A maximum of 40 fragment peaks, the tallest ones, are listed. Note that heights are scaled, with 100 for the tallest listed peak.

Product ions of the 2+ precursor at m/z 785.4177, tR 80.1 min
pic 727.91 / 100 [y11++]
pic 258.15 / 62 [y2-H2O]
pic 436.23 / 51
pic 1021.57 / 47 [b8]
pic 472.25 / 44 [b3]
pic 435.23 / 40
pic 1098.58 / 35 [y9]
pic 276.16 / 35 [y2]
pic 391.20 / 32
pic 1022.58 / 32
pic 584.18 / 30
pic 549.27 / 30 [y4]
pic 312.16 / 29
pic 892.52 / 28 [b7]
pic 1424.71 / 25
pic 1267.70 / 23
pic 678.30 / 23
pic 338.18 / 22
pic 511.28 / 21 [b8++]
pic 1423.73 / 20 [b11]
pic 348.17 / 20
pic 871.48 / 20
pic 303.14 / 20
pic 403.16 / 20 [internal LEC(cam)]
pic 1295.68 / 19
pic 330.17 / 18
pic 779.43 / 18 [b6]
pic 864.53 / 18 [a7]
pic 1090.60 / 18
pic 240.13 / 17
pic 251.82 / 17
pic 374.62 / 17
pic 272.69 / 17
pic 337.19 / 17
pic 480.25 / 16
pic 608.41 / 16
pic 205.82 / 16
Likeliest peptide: DK(lac)RPPILEC(cam)LEK (75%)
Observed mass: 1568.821 Da

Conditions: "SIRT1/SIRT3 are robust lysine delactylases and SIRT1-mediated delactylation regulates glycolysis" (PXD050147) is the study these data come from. Derived from Homo sapiens. Conditions of this sample: strain: HepG2; material: cells; health: hepatoblastoma; genotype: wild type; extract: lysine lactylation peptide enrichment (pan anti-Kla). Proteolysis: trypsin. How were the spectra acquired? On Q Exactive HF, using HCD.